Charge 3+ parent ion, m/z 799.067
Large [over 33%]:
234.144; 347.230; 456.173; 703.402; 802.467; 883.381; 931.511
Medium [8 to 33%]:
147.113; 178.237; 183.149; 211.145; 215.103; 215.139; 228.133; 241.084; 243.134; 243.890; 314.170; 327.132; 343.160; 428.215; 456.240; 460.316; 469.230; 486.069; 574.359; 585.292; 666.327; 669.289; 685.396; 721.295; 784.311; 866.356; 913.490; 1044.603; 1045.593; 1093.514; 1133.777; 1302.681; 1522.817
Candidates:
#1 VDVNPDNEPIEELEVENLISK - secure, 99%
Molecular formula: C103H167N25O40; Backbone bonds with an ion: 14 of 20; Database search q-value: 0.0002; Measured neutral mass: 2394.179 Da; Order taken from the database: V1-D2, P5-E8, P9-I10
Peak annotations: y1 147.113, internal-PI-CO 183.149, internal-PI 211.145, b2 215.103, internal-IE-CO 215.139, internal-NL 228.133, y2 234.144, internal-IE 243.134, b3 314.170, internal-NPD 327.132, internal-VEN 343.160, y3 347.230, b4 428.215, internal-PDNE 456.173, y4 460.316, internal-EPIE 469.230, y5 574.359, y6-H2O 685.396, y6 703.402, y7 802.467, b8-NH3 866.356, b8 883.381, y8-H2O 913.490, y8 931.511, y9 1044.603, b10 1093.514, y11 1302.681

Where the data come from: Species listed for the study: Spodoptera frugiperda and Trichoplusia ni. Sample conditions: strain: High Five; material: cells; extract: tryptic peptides, high pH reversed-phase prefractionated; method: MaxQuant Andromeda peak list, HCD FTMS. Proteins were proteolysed with trypsin. Fragments with a clear isotope pattern were recalculated as singly charged ions.